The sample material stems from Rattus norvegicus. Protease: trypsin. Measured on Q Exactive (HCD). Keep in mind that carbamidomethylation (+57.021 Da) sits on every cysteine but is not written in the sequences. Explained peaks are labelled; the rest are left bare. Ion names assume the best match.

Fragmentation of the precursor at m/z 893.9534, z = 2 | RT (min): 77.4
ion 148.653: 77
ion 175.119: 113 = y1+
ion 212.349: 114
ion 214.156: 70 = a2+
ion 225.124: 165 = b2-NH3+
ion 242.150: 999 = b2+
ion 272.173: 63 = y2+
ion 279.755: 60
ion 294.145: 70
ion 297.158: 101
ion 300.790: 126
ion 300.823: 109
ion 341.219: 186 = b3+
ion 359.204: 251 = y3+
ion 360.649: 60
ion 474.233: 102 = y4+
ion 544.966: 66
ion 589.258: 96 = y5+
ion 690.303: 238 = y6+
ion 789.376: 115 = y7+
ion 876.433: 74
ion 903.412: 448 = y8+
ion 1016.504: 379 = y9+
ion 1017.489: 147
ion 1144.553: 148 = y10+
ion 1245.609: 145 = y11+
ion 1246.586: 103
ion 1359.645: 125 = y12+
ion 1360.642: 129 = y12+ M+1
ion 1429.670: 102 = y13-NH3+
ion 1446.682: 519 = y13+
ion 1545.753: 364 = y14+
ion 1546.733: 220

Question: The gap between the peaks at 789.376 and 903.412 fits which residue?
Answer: The spacing comes out at 114.036. That corresponds to asparagine (N), residue mass 114.043.

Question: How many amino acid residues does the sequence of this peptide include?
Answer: The peptide is 16 residues long.

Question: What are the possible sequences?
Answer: IQVSNTQINVTDDSPR [99%]

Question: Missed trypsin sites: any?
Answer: Missed cleavages: none.

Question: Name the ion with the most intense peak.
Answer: The m/z 242.150 peak is b2+, meaning the first 2 residues (IQ), charge 1+.

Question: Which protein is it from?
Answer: Similar to CG31653-PA, isoform CRA_a (Bltp3b, A6IFS5), residues 1312 to 1327.